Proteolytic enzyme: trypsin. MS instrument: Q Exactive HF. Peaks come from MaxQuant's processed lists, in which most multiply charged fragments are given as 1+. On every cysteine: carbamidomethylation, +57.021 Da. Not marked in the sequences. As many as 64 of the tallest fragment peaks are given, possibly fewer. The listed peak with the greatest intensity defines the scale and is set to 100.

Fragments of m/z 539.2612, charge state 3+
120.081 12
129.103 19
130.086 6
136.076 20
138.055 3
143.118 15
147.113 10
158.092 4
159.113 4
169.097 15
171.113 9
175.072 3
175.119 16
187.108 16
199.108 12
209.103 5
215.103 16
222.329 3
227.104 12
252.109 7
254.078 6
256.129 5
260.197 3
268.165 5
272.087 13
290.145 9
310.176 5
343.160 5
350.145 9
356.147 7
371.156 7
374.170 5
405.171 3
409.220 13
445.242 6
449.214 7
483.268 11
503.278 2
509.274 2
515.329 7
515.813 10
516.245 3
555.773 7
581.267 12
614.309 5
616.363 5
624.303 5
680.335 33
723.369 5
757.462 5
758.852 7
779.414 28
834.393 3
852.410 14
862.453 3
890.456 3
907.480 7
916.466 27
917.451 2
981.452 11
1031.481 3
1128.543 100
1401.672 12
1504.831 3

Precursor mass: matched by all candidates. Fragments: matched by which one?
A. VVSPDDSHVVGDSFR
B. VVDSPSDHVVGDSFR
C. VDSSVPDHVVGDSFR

Select C (VDSSVPDHVVGDSFR). The counts of b and y ions that match are 7 for A, 9 for B and 13 for C.

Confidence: 0.99
Matched peaks: 120.081 (F immonium); 158.092 (y1-NH3); 175.072 (SS internal); 175.119 (y1); 187.108 (a2); 215.103 (b2); 350.145 (PDH internal); 371.156 (b4-H2O); 409.220 (y3); 449.214 (VPDH internal); 516.245 (y9++); 555.773 (y10-H2O++); 581.267 (y5); 614.309 (y11++); 680.335 (y6); 758.852 (y14++); 779.414 (y7); 916.466 (y8); 1031.481 (y9); 1128.543 (y10); 1401.672 (y13)